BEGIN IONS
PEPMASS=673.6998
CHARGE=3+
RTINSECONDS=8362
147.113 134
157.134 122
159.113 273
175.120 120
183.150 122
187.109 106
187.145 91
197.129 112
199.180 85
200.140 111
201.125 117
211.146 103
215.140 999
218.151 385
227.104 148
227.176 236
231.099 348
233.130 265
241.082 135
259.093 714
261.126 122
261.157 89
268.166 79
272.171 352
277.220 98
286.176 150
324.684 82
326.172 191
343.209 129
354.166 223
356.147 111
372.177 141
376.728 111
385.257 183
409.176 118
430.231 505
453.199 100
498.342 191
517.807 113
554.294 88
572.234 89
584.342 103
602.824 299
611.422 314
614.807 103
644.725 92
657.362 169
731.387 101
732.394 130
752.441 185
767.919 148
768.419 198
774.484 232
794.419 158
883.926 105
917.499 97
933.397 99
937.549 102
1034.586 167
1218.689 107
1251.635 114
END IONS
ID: EEILATLNDLIHNIPDAK
Reliability: confident
Chemical formula: C89H147N23O30 | Calculated monoisotopic mass: 2018.0684 Da | Explained intensity: 37% | Bonds covered: 9 of 17 | Source protein: Cytoskeleton-associated protein 2 (Ckap2, Q3V1H1) | Species: Mus musculus | Measured neutral mass: 2018.078 Da | Stretches of unproven order: T6-I11, N13-I14, P15-D16
Peak labels: y(1) = 147.11, y(2)-H2O = 200.14, y(2)-NH3 = 201.13, y(2) = 218.15, a(2) = 231.10, b(2)-H2O = 241.08, b(2) = 259.09, int. LAT-H2O = 268.17, int. LAT = 286.18, int. IPD = 326.17, b(3)-H2O = 354.17, b(3) = 372.18, y(4) = 430.23, y(6) = 657.36, y(13)++ = 732.39, y(14)++ = 767.92, y(14)++ 13C = 768.42, y(7) = 794.42

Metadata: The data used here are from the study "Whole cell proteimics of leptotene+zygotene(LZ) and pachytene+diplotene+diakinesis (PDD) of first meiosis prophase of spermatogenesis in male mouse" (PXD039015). Sample: Mus musculus. The peptides come from proteins digested with trypsin. MS/MS on Q Exactive Plus, fragmentation by HCD.